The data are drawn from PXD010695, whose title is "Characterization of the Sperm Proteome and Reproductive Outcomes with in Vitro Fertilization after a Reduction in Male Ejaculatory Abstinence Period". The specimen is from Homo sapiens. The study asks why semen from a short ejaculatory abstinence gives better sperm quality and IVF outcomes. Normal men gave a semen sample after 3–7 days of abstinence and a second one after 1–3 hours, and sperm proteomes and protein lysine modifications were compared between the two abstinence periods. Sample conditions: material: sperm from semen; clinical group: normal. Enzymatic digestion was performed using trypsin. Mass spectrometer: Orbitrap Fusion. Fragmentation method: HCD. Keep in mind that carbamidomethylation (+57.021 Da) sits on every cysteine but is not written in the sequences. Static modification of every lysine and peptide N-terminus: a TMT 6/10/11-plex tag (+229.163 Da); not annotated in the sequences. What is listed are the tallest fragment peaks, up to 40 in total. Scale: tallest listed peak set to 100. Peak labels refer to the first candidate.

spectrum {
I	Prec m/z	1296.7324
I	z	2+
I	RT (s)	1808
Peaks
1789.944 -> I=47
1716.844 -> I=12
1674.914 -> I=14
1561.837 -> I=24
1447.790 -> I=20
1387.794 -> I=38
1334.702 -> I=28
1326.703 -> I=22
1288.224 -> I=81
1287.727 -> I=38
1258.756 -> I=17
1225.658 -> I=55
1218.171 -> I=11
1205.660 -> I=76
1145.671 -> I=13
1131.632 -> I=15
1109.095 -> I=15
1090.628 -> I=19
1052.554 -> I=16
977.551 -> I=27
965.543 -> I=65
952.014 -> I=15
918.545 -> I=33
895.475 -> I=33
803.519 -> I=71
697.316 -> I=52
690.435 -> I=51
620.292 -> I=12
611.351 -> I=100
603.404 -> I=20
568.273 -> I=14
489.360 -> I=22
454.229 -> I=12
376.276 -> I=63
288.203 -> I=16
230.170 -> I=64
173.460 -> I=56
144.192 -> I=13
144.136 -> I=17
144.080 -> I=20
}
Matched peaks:
- y1 +K, 376.28
- y2 +I, 489.36
- y3 +N, 603.40
- y4 +S, 690.44
- y5 +I, 803.52
- y6 +D, 918.55
- y8 +NI, 1145.67
- y9 +L, 1258.76
- y10 +E, 1387.79
- y15(2+), 1131.63
- b3 +TCE, 620.29
- b4 +K, 977.55
- b5 +L, 1090.63
- b6 +D, 1205.66
- b7 +E, 1334.70
- b8 +L, 1447.79
- b9 +N, 1561.84
- b10 +I, 1674.91
- b11 +D, 1789.94
- b11(2+), 895.48
- b12(2+) +I, 952.01
- b14(2+) +SN, 1052.55
- b15(2+) +I, 1109.10
- precursor-H2O(2+), 1287.73
- precursor-NH3(2+), 1288.22
- cleaved tag, 230.17
Suggested sequence: TCEKLDELNIDISNIK - 0.99
Elemental formula: C104[13C]12H197N24[15N]3O36S; Matched intensity: 65%; Backbone bonds with an ion: 14 of 15; Taxon: Homo sapiens; Neutral mass: 2591.450 Da; Stretches of unproven order: C2-E3